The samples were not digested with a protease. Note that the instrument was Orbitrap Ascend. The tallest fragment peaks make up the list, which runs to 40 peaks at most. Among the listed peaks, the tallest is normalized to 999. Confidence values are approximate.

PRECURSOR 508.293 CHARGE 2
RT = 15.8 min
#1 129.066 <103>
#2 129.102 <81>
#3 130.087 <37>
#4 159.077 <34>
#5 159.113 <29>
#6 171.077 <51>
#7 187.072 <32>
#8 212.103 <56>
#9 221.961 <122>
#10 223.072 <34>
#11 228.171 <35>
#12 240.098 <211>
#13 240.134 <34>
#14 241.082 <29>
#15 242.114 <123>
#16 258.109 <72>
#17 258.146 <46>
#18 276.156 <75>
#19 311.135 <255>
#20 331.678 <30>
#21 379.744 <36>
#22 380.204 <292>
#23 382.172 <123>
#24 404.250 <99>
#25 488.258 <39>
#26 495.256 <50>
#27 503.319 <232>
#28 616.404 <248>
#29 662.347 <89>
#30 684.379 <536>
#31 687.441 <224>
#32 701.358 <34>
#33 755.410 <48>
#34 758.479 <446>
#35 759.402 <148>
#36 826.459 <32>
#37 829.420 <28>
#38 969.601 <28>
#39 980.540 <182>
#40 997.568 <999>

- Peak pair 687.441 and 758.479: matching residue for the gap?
  The peaks are 71.038 apart, matching alanine (A) with residue mass 71.037.

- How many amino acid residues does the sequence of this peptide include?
  Length: 9 residues.

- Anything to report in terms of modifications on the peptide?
  No modification to report.

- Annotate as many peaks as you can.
  - 276.16: y2+ +EK
- 404.25: y3+ +K
- 503.32: y4+ +V
- 616.40: y5+ +I
- 687.44: y6+ +A
- 758.48: y7+ +A
- 379.74: y7++
- 258.11: b2+ +EQ
- 129.10: y1-H2O+
- 130.09: y1-NH3+
- 258.15: y2-H2O+
- 240.10: b2-H2O+
- 241.08: b2-NH3+
- 311.14: b3-H2O+
- 382.17: b4-H2O+
- 495.26: b5-H2O+
- 228.17: int. VK

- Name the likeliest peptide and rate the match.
  EQAAIVKEK [0.99]

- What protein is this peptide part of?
  Peptidyl-prolyl cis-trans isomerase FKBP5 (FKBP5, Q13451), residues 266 to 274.

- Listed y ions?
  y2, y3, y4, y5, y6 and y7.

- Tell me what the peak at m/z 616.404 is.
  m/z 616.404 is labelled y5+, which refers to the last 5 residues (IVKEK), charge 1+.